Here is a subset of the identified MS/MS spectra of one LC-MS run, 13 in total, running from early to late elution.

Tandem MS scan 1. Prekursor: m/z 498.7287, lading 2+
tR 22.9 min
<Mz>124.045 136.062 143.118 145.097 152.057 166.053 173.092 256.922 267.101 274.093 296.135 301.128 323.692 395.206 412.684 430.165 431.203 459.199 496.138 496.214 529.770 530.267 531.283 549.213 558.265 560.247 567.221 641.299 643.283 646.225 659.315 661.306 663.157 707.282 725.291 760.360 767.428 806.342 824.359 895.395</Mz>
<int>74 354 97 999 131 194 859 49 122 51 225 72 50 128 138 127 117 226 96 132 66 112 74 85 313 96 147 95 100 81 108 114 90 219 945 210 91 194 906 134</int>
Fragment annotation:
a2	145.097
y1	166.053
b2	173.092
y2	267.101
internal-GTH	296.135
internal-HY	301.128
internal-VGTH	395.206
y7 2+	412.684
y3	430.165
internal-GTHY	459.199
y4-H2O	549.213
y4	567.221
y6-H2O	707.282
y6	725.291
y7-CH4SO	760.360
y7-H2O	806.342
y7	824.359
y8	895.395
Call: TAVGTHYTM(ox)
Estimated confidence: near certain
Other contenders: -
Species: Homo sapiens; Neutral mass: 995.443 Da

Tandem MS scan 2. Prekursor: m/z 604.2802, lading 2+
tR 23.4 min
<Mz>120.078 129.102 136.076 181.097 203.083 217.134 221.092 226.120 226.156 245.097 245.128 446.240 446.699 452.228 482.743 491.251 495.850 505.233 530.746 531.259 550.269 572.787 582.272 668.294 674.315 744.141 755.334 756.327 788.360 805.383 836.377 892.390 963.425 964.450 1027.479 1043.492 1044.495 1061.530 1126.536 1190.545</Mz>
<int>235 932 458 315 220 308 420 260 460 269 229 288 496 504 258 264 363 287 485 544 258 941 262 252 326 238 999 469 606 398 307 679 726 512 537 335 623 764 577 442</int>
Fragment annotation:
immonium F	120.078
immonium Y	136.076
a2	217.134
b2	245.128
y7 2+	446.699
y3	452.228
b9-NH3 2+	505.233
y9 2+	530.746
y5	668.294
y6	755.334
b7	756.327
y7	892.390
y8	963.425
Call: FPAHSTDNRY
Estimated confidence: near certain
Other contenders: -
Species: Homo sapiens; Neutral mass: 1206.546 Da

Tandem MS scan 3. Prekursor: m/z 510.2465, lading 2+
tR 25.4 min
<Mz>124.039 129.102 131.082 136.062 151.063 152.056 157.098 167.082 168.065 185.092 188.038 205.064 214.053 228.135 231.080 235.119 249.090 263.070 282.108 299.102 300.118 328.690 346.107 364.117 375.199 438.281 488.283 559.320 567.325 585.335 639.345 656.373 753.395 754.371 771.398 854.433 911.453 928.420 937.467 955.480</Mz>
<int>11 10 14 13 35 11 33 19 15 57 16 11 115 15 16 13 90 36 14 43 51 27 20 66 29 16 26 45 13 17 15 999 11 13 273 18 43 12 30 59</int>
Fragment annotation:
b2-CH4SO	185.092
b2-H2O	231.080
b2	249.090
internal-M(ox)D	263.070
b3-CH4SO	300.118
y6 2+	328.690
b3-H2O	346.107
b3	364.117
y3	375.199
internal-PALR	438.281
y4	488.283
y5	559.320
internal-PALRE	567.325
y6-NH3	639.345
y6	656.373
y7-H2O	753.395
y7-NH3	754.371
y7	771.398
y8-CH4SO	854.433
Call: TM(ox)DPALREA
Estimated confidence: near certain
Other contenders: -
Species: Homo sapiens; Neutral mass: 1018.478 Da

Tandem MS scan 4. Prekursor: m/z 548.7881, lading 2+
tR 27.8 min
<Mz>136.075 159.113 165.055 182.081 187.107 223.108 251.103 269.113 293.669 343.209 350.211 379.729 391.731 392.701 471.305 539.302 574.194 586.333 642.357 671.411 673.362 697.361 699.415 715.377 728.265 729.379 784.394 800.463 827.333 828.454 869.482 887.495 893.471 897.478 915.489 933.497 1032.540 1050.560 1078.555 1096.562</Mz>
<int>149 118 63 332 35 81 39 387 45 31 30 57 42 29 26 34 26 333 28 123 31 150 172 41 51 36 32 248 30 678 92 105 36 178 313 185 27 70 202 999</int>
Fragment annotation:
immonium Y	136.075
a2	159.113
y1	182.081
b2	187.107
y2-H2O	251.103
y2	269.113
b5 2+	293.669
b3	343.209
b6 2+	350.211
b4	471.305
b5	586.333
b6	699.415
a7	800.463
b7	828.454
a8	887.495
b8-H2O	897.478
b8	915.489
precursor	1096.562
Call: SVRKDIESY
Estimated confidence: near certain
Other contenders: -
Species: Homo sapiens; Neutral mass: 1095.562 Da

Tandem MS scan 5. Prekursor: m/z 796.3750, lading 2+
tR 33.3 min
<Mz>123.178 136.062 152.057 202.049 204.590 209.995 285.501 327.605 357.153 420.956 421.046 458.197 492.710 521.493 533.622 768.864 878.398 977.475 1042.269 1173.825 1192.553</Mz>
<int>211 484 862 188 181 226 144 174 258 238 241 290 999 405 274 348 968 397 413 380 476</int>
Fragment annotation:
y3	357.153
y4	458.197
y8	878.398
y9	977.475
y11	1192.553
Call: SPTNNTVYASVTHSN
Estimated confidence: very likely
Other contenders: -
Species: Homo sapiens; Neutral mass: 1590.735 Da

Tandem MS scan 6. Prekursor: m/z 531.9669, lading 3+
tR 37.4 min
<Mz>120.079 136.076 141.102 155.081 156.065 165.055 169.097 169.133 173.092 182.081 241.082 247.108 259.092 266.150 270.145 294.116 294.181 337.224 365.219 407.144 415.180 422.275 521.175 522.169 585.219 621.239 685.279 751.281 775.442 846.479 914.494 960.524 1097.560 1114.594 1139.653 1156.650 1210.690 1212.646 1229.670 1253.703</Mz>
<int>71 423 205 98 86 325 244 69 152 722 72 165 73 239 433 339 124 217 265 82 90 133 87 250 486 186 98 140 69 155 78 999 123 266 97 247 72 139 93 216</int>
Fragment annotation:
a2	141.102
y2-H2O	155.081
b2	169.097
y2	173.092
b3	266.150
y3	270.145
internal-PPV	294.181
a4	337.224
b4	365.219
internal-PPVK	422.275
b13	1139.653
b14	1210.690
y14-NH3	1212.646
y14	1229.670
Call: APPVPPVKPGAGAANPGP
Estimated confidence: very likely
Other contenders: -
Species: Homo sapiens; Neutral mass: 1592.879 Da

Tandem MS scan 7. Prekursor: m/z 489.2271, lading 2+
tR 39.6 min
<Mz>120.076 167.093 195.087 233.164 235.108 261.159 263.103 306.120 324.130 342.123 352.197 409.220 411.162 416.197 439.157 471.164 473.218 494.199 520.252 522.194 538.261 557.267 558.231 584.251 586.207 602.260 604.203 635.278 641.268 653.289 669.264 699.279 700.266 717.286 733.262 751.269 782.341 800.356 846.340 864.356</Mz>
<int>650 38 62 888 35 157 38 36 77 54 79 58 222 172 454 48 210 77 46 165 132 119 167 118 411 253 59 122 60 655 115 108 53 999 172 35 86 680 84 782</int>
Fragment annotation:
internal-GH-CO	167.093
internal-GH	195.087
a2	233.164
internal-FD-CO	235.108
b2	261.159
internal-FD	263.103
internal-EGH-H2O	306.120
internal-EGH	324.130
internal-GHM(ox)	342.123
y3-CH4SO	352.197
y4-CH4SO	409.220
y3	416.197
internal-DEGH	439.157
internal-EGHM(ox)	471.164
y4	473.218
y5-CH4SO	538.261
y5-H2O	584.251
y5	602.260
y6-CH4SO	653.289
y6-H2O	699.279
y6	717.286
b7-CH4SO	782.341
y7-CH4SO	800.356
b7	846.340
y7	864.356
Call: IFDEGHM(ox)L
Estimated confidence: near certain
Other contenders: -
Species: Homo sapiens; Neutral mass: 976.440 Da

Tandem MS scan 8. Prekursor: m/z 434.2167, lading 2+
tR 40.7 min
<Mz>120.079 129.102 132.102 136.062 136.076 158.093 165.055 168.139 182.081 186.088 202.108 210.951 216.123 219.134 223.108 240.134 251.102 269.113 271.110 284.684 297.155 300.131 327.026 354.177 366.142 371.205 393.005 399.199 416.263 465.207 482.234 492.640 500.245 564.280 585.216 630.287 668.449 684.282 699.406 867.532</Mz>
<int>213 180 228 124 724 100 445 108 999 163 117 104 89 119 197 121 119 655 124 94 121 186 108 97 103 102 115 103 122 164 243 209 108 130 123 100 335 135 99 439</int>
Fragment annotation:
immonium Y	136.076
a2	158.093
y1	182.081
b2	186.088
y2-H2O	251.102
y2	269.113
b4	300.131
a5	371.205
b5	399.199
b6-H2O	482.234
b6	500.245
Call: NAGGVTVSY
Estimated confidence: near certain
Other contenders: -
Neutral mass: 866.419 Da

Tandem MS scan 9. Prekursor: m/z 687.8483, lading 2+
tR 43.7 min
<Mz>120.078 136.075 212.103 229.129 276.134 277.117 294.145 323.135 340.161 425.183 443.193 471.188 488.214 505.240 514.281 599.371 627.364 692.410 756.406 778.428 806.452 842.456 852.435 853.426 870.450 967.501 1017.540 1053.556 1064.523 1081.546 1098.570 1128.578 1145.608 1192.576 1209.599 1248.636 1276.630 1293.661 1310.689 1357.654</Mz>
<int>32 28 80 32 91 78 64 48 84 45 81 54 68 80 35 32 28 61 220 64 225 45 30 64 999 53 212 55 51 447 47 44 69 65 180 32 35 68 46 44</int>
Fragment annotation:
internal-NP	212.103
y2-H2O	276.134
y2-NH3	277.117
y2	294.145
internal-PNQ	340.161
y4-NH3	488.214
y4	505.240
b4	514.281
a5	599.371
b5	627.364
b6-CH4SO	692.410
b6	756.406
b7-CH4SO	806.452
a7	842.456
b7-H2O	852.435
b7-NH3	853.426
b7	870.450
b8	967.501
a9	1053.556
b9-NH3	1064.523
b9	1081.546
b10-CH4SO	1145.608
b10-NH3	1192.576
b10	1209.599
Call: M(ox)PIRIENPNQF
Estimated confidence: near certain
Other contenders: -
Species: Homo sapiens; Neutral mass: 1373.682 Da

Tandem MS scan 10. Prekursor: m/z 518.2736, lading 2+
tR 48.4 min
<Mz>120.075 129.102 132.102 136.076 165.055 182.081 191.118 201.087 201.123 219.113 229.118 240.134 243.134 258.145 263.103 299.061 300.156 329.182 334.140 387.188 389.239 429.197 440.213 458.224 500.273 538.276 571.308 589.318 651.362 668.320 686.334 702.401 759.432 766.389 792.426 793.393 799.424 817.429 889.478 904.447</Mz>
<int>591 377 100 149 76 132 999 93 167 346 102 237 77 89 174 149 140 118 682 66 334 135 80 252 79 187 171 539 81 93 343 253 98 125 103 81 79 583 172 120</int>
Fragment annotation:
y1	132.102
a2	191.118
internal-AE	201.087
internal-DI-CO	201.123
b2	219.113
internal-DI	229.118
internal-EK-H2O	240.134
y2-H2O	243.134
internal-EK	258.145
internal-FD	263.103
internal-DIA	300.156
internal-AEK	329.182
b3	334.140
internal-EKE	387.188
y3	389.239
internal-DIAE	429.197
internal-AEKE	458.224
y4-H2O	500.273
y5-H2O	571.308
y5	589.318
y6	702.401
y7-H2O	799.424
y7	817.429
b8	904.447
Call: AFDIAEKEL
Estimated confidence: near certain
Other contenders: -
Species: Homo sapiens; Neutral mass: 1034.533 Da

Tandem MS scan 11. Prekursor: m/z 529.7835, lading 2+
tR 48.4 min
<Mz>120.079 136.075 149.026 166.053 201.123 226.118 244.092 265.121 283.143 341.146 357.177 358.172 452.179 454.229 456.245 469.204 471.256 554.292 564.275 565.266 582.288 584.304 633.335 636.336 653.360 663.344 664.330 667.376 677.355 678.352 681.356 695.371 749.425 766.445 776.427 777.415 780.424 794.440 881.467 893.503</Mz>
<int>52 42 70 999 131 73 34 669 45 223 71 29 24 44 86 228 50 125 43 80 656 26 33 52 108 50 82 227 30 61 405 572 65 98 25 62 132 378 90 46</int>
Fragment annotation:
y1	166.053
y2-CH4SO	201.123
internal-PQ	226.118
internal-QD	244.092
y2	265.121
internal-PQD	341.146
internal-DQL	357.177
b4	454.229
internal-DQLV	456.245
internal-PQDQ	469.204
a5	554.292
b5-H2O	564.275
b5-NH3	565.266
b5	582.288
a6	667.376
b6-H2O	677.355
b6-NH3	678.352
internal-PQDQLV	681.356
b6	695.371
a7	766.445
b7-H2O	776.427
b7-NH3	777.415
b7	794.440
y8-CH4SO	881.467
b8	893.503
Call: IPQDQLVVM(ox)
Estimated confidence: near certain
Other contenders: -
Species: Homo sapiens; Neutral mass: 1057.552 Da

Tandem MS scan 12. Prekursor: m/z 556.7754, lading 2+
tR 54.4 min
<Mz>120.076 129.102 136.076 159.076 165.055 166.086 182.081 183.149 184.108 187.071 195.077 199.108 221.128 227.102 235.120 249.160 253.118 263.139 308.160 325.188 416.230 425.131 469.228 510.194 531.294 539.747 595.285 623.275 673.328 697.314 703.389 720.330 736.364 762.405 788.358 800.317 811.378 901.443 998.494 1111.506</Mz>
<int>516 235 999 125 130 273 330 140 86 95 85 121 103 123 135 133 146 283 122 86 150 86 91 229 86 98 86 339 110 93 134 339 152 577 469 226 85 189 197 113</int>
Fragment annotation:
y1	166.086
a2	184.108
b2-NH3	195.077
b3-NH3	308.160
b3	325.188
y3	416.230
internal-DEQH	510.194
y5	673.328
b6	697.314
internal-PLDEQH	720.330
y6	788.358
y7	901.443
y8	998.494
Call: NPLDEQHIF
Estimated confidence: near certain
Other contenders: -
Species: Homo sapiens; Neutral mass: 1111.536 Da

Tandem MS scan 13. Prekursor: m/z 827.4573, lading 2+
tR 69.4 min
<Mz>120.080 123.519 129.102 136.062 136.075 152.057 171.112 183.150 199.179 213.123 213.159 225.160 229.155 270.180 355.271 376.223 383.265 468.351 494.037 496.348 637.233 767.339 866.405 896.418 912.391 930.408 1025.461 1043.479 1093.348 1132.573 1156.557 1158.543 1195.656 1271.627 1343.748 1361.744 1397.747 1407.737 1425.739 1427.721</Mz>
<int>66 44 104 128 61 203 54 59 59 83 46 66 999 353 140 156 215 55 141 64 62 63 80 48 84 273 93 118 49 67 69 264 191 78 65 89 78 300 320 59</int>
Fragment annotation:
immonium F	120.080
immonium Y	136.075
b2	171.112
internal-VL	213.159
y2	229.155
b3	270.180
a4	355.271
y3	376.223
b4	383.265
a5	468.351
b5	496.348
b10-H2O	1132.573
y9	1158.543
y10	1271.627
b12-CH4SO	1361.744
a12	1397.747
b12-H2O	1407.737
b12	1425.739
Call: IGVLIYM(ox)DQTKFPI
Estimated confidence: very likely
Other contenders: -
Species: Homo sapiens; Neutral mass: 1652.900 Da

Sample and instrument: This sample is of Homo sapiens origin. Sample conditions: strain: C1R.B*35:01; material: B-lymphoblastoid cells; genotype: transfected with HLA-B*35:01; treatment: uninfected; extract: HLA class I peptides immunopurified with W6/32 antibody; fraction: pool 1. Which protease was used? None; the peptides were measured undigested. Mass spectrometer: Q Exactive.